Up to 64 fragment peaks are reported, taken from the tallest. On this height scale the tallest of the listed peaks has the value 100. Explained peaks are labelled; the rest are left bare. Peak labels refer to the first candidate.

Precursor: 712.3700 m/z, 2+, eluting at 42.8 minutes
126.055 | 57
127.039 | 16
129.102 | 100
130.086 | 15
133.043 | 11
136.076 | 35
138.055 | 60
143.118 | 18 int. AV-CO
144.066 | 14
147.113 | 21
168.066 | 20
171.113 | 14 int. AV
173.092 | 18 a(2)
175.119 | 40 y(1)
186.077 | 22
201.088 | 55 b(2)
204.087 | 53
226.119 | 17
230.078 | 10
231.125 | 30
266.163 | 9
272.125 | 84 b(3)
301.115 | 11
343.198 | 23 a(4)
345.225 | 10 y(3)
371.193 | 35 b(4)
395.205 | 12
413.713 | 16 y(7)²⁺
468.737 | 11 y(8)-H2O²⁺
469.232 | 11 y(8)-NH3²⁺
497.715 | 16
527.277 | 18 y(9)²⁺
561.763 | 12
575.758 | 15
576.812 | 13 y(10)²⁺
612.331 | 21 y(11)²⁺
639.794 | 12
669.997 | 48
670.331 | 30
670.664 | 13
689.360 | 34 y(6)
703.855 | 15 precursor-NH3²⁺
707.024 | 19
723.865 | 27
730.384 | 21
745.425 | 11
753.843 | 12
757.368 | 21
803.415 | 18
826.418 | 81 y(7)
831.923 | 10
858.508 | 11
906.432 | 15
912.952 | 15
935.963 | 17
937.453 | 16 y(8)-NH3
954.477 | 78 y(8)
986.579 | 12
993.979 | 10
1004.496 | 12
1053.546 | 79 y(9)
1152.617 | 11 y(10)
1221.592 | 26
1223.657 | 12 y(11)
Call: AEAVVQHNTEAVR (0.99)
Modified residues: none
Theoretical neutral mass: 1422.7215 Da
Precursor mass error: +2.7 ppm
Share of listed intensity explained: 44%
Cleavages seen: 8 of 12
Protein's organism: Bombyx mori
Neutral mass: 1422.725 Da
Termini: one end was not made by the enzyme

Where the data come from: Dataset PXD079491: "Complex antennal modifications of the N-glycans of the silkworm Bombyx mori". Sample source (organism): Bombyx mori. Conditions of this sample: extract: HILIC glycopeptide enrichment, trypsin in-solution digest. Proteins were subjected to digestion with trypsin. These are HCD spectra acquired on Q Exactive HF.